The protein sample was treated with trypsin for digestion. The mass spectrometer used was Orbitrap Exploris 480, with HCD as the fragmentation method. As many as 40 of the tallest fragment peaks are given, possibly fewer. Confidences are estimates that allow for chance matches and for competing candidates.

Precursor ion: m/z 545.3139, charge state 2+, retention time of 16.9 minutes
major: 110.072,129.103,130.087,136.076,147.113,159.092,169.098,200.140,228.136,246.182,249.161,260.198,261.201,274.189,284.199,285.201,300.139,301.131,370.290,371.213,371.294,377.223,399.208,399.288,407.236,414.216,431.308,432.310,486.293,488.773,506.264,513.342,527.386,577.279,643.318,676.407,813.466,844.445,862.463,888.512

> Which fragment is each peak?
110.072 -> imm. H; 129.103 -> y1-H2O; 130.087 -> y1-NH3; 136.076 -> imm. Y; 147.113 -> y1; 246.182 -> y2; 249.161 -> a2; 407.236 -> y7²⁺; 414.216 -> b3; 488.773 -> y8²⁺; 513.342 -> y5; 577.279 -> b4; 676.407 -> y6; 813.466 -> y7; 844.445 -> b7

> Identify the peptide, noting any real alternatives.
LYHYPVAVK
Estimated probability: 0.99

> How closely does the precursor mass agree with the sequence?
We calculate m/z 545.3082, so the error is +10.4 ppm.

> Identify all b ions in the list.
b3, b4 and b7.

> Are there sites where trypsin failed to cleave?
There are none.